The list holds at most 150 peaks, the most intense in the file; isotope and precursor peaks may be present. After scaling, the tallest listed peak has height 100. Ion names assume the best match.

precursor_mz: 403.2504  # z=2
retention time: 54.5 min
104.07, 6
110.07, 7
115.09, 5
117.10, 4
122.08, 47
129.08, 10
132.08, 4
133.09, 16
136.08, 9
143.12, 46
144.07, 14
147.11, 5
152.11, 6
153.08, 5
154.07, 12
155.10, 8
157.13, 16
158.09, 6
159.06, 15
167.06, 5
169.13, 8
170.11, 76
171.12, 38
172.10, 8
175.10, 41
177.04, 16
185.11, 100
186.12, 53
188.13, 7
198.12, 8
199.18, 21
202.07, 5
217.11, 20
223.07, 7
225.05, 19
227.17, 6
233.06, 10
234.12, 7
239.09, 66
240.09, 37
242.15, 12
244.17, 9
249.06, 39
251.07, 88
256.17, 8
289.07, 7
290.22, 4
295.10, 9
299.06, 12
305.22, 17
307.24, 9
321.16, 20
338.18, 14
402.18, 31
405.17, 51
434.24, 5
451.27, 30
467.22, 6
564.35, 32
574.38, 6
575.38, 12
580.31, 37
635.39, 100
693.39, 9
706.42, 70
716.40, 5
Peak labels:
338.18: y2
451.27: y3
564.35: y4
635.39: y5
706.42: y6
242.15: b3
321.16: y2-NH3
434.24: y3-NH3
143.12: a2
256.17: int. AAL
136.08: Y immonium
Interpretation: VAALIYR
Reliability: confident, 99%
Chemical formula: C38H64N10O9 | Calculated monoisotopic mass: 804.4858 Da | Matched intensity: 24% | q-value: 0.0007 | Measured neutral mass: 804.486 Da | Residues the ladder does not order: Y6-R7

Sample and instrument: Sample: Paramecium tetraurelia. Sample conditions: material: whole-cell extract; time: beginning of sexual cycle (meiosis); medium: WGP medium, then starved; extract: anti-FLAG immunoprecipitate. Peptides were produced with trypsin as the protease. What were the spectra measured on? Q Exactive.